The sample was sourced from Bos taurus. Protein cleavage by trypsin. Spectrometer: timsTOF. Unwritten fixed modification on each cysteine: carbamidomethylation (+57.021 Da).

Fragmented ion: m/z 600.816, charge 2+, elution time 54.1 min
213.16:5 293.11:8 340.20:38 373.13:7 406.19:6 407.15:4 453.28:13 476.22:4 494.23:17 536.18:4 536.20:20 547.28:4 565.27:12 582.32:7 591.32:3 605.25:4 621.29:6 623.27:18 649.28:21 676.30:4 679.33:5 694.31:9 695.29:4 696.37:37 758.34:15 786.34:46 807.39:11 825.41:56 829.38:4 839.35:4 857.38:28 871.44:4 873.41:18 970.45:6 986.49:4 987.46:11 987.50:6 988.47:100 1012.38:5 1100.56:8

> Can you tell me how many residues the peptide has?
Residues: 10.

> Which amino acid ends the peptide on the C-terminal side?
It is leucine or isoleucine (L/I).

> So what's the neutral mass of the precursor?
M = (m/z − 1.00728) × 2 = 1199.617 Da.

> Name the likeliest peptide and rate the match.
* VIYENEIHAL (0.99)

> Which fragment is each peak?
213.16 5 b2
293.11 8 YE internal
340.20 38 y3
373.13 7 ENE internal
406.19 6 n/a
407.15 4 YEN internal
453.28 13 y4
476.22 4 n/a
494.23 17 NEIH internal
536.18 4 n/a
536.20 20 YENE internal
547.28 4 n/a
565.27 12 n/a
582.32 7 y5
591.32 3 n/a
605.25 4 n/a
621.29 6 n/a
623.27 18 n/a
649.28 21 n/a
676.30 4 n/a
679.33 5 y6-NH3
694.31 9 n/a
695.29 4 n/a
696.37 37 y6
758.34 15 n/a
786.34 46 n/a
807.39 11 y7-H2O
825.41 56 y7
829.38 4 n/a
839.35 4 n/a
857.38 28 n/a
871.44 4 n/a
873.41 18 n/a
970.45 6 y8-H2O
986.49 4 n/a
987.46 11 n/a
987.50 6 n/a
988.47 100 y8
1012.38 5 n/a
1100.56 8 n/a

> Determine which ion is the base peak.
That's y8 at m/z 988.47, in other words the last 8 residues (YENEIHAL), charge 1+.

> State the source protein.
Zona pellucida sperm-binding protein 2 (ZP2, Q9BH10), residues 430 to 439.